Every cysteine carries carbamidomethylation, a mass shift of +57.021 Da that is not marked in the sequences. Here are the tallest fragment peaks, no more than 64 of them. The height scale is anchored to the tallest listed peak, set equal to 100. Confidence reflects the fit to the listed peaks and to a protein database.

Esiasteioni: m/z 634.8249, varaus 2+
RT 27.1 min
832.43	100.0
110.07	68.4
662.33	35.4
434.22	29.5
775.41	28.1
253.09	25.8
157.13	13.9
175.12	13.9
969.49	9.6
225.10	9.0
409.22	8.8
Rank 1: LADHGLVEMQR
Est. probability: 99%
Mods: none
Precursor mass error: +0.7 ppm
Intensity explained: 97%
Cleavages seen: 6 of 10
Order taken from the database: L1-D3, V7-E8, M9-Q10
Peaks accounted for:
m/z 832.43: y_7+
m/z 110.07: Imm-H
m/z 662.33: y_5+
m/z 434.22: y_3+
m/z 775.41: y_6+
m/z 253.09: internal-DH
m/z 157.13: a_2+
m/z 175.12: y_1+
m/z 969.49: y_8+
m/z 225.10: internal-DH-CO

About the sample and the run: Sampled organism(s): Microbacterium sp. Sample details: strain: HG3. Proteolytic enzyme: trypsin. Mass spectrometer used: Q Exactive HF.